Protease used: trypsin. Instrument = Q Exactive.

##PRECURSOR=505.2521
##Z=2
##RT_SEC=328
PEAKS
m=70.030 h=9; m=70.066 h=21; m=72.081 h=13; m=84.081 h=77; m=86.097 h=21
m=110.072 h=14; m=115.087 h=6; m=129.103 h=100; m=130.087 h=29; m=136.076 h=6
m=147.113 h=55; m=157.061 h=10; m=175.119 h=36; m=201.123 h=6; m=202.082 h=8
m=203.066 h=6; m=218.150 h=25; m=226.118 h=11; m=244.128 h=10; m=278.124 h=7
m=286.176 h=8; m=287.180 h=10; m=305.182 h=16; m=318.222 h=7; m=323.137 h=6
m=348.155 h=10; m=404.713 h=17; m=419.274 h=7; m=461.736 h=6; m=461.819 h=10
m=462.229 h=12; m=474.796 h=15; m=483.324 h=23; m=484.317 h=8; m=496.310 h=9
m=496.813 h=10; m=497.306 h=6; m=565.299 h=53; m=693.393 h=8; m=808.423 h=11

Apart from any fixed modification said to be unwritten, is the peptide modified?
No reportable modification.

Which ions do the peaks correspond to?
147.113 is y1+ +K | 218.150 is y2+ +A | 305.182 is y3+ +S | 565.299 is y5+ +PY | 693.393 is y6+ +K | 808.423 is y7+ +D | 404.713 is y7++ | 461.736 is y8++ +N | 202.082 is b2+ +SN | 129.103 is y1-H2O+ | 130.087 is y1-NH3+ | 201.123 is y2-NH3+ | 348.155 is internal-PYS | 70.066 is imm. P | 84.081 is imm. K-NH3 | 136.076 is imm. Y

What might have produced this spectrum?
1. SNDKPYSAK - 0.99